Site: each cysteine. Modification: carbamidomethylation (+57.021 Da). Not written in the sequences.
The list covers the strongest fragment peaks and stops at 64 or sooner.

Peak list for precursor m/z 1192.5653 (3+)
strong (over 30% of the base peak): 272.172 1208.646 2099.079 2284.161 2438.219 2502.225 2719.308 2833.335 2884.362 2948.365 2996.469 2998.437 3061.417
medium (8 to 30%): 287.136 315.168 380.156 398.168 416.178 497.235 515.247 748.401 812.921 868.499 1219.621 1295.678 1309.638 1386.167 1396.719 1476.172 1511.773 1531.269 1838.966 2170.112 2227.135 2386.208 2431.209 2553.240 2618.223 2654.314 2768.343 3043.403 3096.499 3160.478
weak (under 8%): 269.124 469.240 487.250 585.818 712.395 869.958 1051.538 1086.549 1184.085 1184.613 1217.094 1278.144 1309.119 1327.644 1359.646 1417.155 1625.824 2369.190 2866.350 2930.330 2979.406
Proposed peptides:
1) EASQVLDDTDAM(ox)GGAPYTLEVTSPGADRPLTEPR | confident, 99%
Chemical formula: C150H239N41O58S
Monoisotopic mass: 3574.6733 Da
Share of listed intensity explained: 75%
Cleavages seen: 21 of 33
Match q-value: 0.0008
Taxon: Streptomyces rimosus
Observed mass: 3574.674 Da
Marked peaks:
269.124 internal ASQ-H2O
272.172 y2
287.136 internal ASQ
315.168 internal SQV
398.168 b4-H2O
416.178 b4
487.250 a5
497.235 b5-H2O
515.247 b5
712.395 y6
748.401 y14++
812.921 y15++
868.499 y7
1208.646 y11
1295.678 y12
1309.119 y25++
1359.646 y26++
1396.719 y13
1417.155 y27++
1838.966 y17
2099.079 y19
2170.112 y20
2227.135 y21
2284.161 y22
2431.209 y23
2438.219 y24-CH4SO
2502.225 y24
2654.314 y26-CH4SO
2833.335 y27
2884.362 y28-CH4SO
2930.330 y28-H2O
2948.365 y28
3043.403 y29-H2O
3061.417 y29
3096.499 y30-CH4SO
3160.478 y30

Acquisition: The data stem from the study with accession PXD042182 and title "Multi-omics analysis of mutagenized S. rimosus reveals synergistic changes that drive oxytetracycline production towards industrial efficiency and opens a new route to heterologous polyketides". The specimen is from Streptomyces rimosus subsp. rimosus. Sample conditions: material: cells. The peptides come from proteins digested with trypsin. Spectrometer: Q Exactive HF. The peak lists were processed by MaxQuant, which moves fragments of known charge to their 1+ m/z.